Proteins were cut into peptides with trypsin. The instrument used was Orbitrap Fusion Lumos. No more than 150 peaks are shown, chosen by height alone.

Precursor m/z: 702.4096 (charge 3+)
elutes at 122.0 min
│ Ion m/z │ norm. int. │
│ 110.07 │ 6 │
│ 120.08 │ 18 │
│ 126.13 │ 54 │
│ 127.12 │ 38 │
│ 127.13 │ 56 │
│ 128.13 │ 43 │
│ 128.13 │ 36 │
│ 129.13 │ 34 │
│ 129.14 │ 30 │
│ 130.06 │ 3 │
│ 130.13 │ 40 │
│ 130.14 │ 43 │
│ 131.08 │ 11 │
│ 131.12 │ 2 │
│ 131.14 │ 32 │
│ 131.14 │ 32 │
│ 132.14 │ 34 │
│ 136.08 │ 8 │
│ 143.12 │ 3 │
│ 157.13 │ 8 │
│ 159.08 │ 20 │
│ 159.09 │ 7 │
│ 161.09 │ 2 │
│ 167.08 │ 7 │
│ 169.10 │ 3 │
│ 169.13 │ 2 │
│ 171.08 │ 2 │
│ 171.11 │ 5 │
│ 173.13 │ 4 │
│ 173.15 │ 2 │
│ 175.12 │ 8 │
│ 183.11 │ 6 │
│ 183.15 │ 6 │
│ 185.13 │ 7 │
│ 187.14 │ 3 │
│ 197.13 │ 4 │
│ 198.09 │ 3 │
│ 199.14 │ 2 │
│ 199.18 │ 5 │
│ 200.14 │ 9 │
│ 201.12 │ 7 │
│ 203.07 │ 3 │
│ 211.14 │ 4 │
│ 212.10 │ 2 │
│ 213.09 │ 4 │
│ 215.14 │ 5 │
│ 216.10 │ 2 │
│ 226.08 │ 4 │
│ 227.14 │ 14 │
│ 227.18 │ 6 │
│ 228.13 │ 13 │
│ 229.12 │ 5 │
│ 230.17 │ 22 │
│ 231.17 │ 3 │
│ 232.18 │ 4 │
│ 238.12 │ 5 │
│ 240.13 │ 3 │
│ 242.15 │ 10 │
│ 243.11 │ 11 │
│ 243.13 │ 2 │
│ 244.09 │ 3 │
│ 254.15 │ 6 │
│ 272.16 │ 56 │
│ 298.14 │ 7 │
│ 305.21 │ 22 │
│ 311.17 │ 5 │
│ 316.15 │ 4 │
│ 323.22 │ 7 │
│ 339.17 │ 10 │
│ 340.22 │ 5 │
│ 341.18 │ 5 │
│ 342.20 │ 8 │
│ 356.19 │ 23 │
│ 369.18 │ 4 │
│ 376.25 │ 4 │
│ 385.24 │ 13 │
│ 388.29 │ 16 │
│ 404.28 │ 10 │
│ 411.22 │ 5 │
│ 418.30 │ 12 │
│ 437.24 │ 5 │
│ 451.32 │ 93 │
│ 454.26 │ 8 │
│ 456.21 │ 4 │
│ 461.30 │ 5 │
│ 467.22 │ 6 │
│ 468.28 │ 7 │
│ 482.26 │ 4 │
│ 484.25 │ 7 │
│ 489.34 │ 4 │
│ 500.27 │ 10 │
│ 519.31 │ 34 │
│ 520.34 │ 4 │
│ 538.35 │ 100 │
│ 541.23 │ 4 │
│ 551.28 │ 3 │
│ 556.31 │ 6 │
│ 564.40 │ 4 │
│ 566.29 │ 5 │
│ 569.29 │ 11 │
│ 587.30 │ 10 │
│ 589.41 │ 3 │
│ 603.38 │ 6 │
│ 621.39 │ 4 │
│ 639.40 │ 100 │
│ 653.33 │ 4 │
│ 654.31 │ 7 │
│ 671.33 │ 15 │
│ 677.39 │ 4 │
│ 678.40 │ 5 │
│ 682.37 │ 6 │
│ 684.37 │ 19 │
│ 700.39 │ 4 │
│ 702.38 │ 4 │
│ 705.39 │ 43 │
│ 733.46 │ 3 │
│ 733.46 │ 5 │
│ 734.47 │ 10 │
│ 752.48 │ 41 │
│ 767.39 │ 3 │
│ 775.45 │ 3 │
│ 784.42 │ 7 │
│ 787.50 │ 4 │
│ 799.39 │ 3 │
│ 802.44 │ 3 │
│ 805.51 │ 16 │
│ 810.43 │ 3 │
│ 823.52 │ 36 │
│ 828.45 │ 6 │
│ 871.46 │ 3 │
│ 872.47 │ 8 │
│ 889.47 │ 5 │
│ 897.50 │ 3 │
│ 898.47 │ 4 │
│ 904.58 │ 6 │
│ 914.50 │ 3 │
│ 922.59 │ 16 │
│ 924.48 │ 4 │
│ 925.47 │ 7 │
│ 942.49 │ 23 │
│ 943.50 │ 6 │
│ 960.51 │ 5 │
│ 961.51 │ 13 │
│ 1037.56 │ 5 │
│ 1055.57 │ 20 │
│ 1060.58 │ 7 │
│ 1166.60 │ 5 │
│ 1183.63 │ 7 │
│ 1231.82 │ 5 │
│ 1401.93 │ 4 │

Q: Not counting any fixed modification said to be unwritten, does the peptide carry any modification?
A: Yep: a TMTpro tag on K17.

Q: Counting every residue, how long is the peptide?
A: Residue count: 17.

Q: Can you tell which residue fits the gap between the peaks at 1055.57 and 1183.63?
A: The gap is 128.06, which matches glutamine (Q), residue mass 128.06.

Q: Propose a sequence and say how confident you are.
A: SALLDSIQNLQVALTSK[TMTpro]
Confidence: very high, 99%

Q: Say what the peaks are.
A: 126.13 -> reporter | 127.12 -> reporter | 127.13 -> reporter | 128.13 -> reporter | 128.13 -> reporter | 129.13 -> reporter | 129.14 -> reporter | 130.13 -> reporter | 130.14 -> reporter | 131.14 -> reporter | 131.14 -> reporter | 132.14 -> reporter | 143.12 -> int. VA-CO | 157.13 -> int. AL-CO | 159.08 -> b2 | 171.11 -> int. VA | 173.13 -> int. SI-CO | 183.11 -> int. SI-H2O | 185.13 -> int. AL | 187.14 -> int. LT-CO | 197.13 -> int. LT-H2O | 199.18 -> int. LL-CO | 200.14 -> int. NL-CO | 201.12 -> int. SI | 203.07 -> int. DS | 215.14 -> int. LT | 227.18 -> int. LL | 228.13 -> int. NL | 229.12 -> int. LD | 242.15 -> int. IQ | 243.11 -> int. QN | 254.15 -> b3-H2O | 272.16 -> b3 | 298.14 -> int. LDS-H2O | 305.21 -> tag ion | 316.15 -> int. LDS | 342.20 -> int. LLD | 356.19 -> int. IQN | 385.24 -> b4 | 451.32 -> y1 | 482.26 -> b5-H2O | 484.25 -> int. QNLQ | 500.27 -> b5 | 520.34 -> y2-H2O | 538.35 -> y2 | 569.29 -> b6-H2O | 587.30 -> b6 | 621.39 -> y3-H2O | 639.40 -> y3 | 682.37 -> b7-H2O | 700.39 -> b7 | 734.47 -> y4-H2O | 752.48 -> y4 | 805.51 -> y5-H2O | 810.43 -> b8-H2O | 823.52 -> y5 | 828.45 -> b8 | 904.58 -> y6-H2O | 922.59 -> y6 | 924.48 -> b9-H2O | 925.47 -> b9-NH3 | 942.49 -> b9 | 943.50 -> b9 13C | 1037.56 -> b10-H2O | 1055.57 -> b10 | 1166.60 -> b11-NH3 | 1183.63 -> b11